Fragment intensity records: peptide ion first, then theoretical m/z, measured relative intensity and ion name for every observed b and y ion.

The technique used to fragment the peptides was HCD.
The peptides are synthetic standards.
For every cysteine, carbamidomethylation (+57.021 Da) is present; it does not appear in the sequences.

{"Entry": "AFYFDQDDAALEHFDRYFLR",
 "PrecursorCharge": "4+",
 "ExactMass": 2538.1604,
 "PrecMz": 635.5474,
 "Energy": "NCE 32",
 "mz_values": [175.119,219.113,377.722,382.176,385.202,465.910,489.589,508.769,551.611,577.299,589.953,598.335,632.639,641.820,670.982,698.362,720.004,733.881,754.436,769.399,826.913,884.426,948.455,1005.969,1079.503],
 "intensity_values": [12,72,4,16,4,6,5,7,5,33,5,5,5,26,6,42,10,52,11,62,72,100,43,99,21],
 "ion": ["y1","b2","y5++","b3","y8+++","y10+++","y11+++","y7++","y13+++","y8++","y14+++","y4","y15+++","y9++","y16+++","y10++","y17+++","y11++","y5","y12++","y13++","y14++","y15++","y16++","y17++"]}

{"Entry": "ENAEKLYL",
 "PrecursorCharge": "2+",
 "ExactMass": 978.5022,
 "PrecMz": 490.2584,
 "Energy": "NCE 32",
 "mz_values": [132.102,244.093,295.165,315.130,444.173,536.344,665.387,685.352,736.424,848.415,850.467],
 "intensity_values": [100,16,42,8,5,36,21,18,18,5,5],
 "ion": ["y1","b2","y2","b3","b4","y4","y5","b6","y6","b7","y7"]}

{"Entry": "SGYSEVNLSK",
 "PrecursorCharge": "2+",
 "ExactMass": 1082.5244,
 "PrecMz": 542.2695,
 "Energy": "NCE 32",
 "mz_values": [145.061,147.113,234.145,308.124,347.229,395.156,461.272,470.243,524.199,560.340,689.383,776.415,939.478,996.500],
 "intensity_values": [14,6,18,14,10,4,16,7,1,25,30,100,14,7],
 "ion": ["b2","y1","y2","b3","y3","b4","y4","y8++","b5","y5","y6","y7","y8","y9"]}

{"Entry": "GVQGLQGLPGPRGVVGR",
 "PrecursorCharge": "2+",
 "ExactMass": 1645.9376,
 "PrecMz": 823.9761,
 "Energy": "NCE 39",
 "mz_values": [157.097,175.119,232.140,285.156,331.209,342.177,430.277,447.767,455.261,487.299,504.309,532.820,583.320,596.849,640.341,653.391,681.902,745.931,753.425,795.465,894.527,1064.632,1160.653,1192.691,1472.833,1490.855],
 "intensity_values": [27,100,18,45,18,88,12,76,21,58,18,18,6,18,15,15,33,33,6,9,39,18,9,12,15,39],
 "ion": ["b2","y1","y2","b3","y3","b4","y4","y9++","b5","y5","y10++","y11++","b6","y12++","b7","y13++","y14++","y15++","b8","y16++","y9","y11","b12","y12","b16","y15"]}

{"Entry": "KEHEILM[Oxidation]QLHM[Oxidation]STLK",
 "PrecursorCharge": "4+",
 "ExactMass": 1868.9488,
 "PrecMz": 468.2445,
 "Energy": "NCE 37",
 "mz_values": [147.113,198.106,258.145,260.197,262.627,319.169,361.245,366.689,375.711,395.204,448.277,449.229,487.260,513.258,524.246,560.778,595.312,617.320,637.330,638.329,732.371,750.414,845.455,897.450,973.514],
 "intensity_values": [100,3,13,30,13,9,12,11,9,45,29,13,3,4,59,14,30,4,29,14,41,9,20,5,4],
 "ion": ["y1","b3++","b2","y2","b4++","b5++","y3","y6++","b6++","b3","y4","b7++","y8++","b8++","b4","y9++","y5","y10++","b5","b10++","y6","b6","y7","b7","y8"]}

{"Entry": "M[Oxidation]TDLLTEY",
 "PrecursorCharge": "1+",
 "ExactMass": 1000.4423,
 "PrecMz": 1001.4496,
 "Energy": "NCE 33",
 "mz_values": [182.081,249.090,311.124,364.117,412.171,477.201,590.285,691.333],
 "intensity_values": [2,60,2,100,4,71,12,5],
 "ion": ["y1","b2","y2","b3","y3","b4","b5","b6"]}

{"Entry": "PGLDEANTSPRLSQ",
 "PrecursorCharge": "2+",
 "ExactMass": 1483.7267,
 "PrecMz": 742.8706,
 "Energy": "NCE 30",
 "mz_values": [147.076,155.081,234.108,268.166,347.193,383.193,503.294,512.235,569.778,583.272,600.346,626.320,665.833,669.836,687.378,694.344,697.315,788.426,798.363,902.469,973.506,1102.549,1138.549,1217.576,1251.633,1330.660,1338.665,1387.681],
 "intensity_values": [15,69,10,39,2,100,5,33,10,21,65,7,1,19,59,2,12,59,7,77,76,47,2,49,2,12,2,25],
 "ion": ["y1","b2","y2","b3","y3","b4","y4","b5","b11++","b6","y5","b12++","y12++","b13++","y6","y13++","b7","y7","b8","y8","y9","y10","b11","y11","b12","y12","b13","y13"]}

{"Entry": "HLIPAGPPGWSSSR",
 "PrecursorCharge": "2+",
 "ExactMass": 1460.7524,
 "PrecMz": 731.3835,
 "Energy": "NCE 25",
 "mz_values": [251.150,364.234,532.324,549.770,589.346,606.312,873.421,930.443,1001.480,1098.533,1211.617,1324.701],
 "intensity_values": [47,60,2,9,3,11,5,5,2,100,22,2],
 "ion": ["b2","b3","b5","y11++","b6","y12++","y8","y9","y10","y11","y12","y13"]}

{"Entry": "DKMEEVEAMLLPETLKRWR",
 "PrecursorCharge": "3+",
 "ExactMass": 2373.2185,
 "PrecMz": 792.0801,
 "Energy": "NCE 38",
 "mz_values": [175.119,244.129,361.198,375.170,430.267,431.187,504.212,517.299,543.314,599.856,633.255,656.398,721.919,732.323,757.437,821.958,859.526,871.493,936.014,1000.535,1066.056,1085.621,1198.705],
 "intensity_values": [100,65,20,52,19,10,14,6,80,34,10,15,22,6,84,78,14,64,70,86,64,57,13],
 "ion": ["y1","b2","y2","b3","y6++","b7++","b4","y3","y8++","y9++","b5","y10++","y11++","b6","y12++","y13++","y6","y14++","y15++","y16++","y17++","y8","y9"]}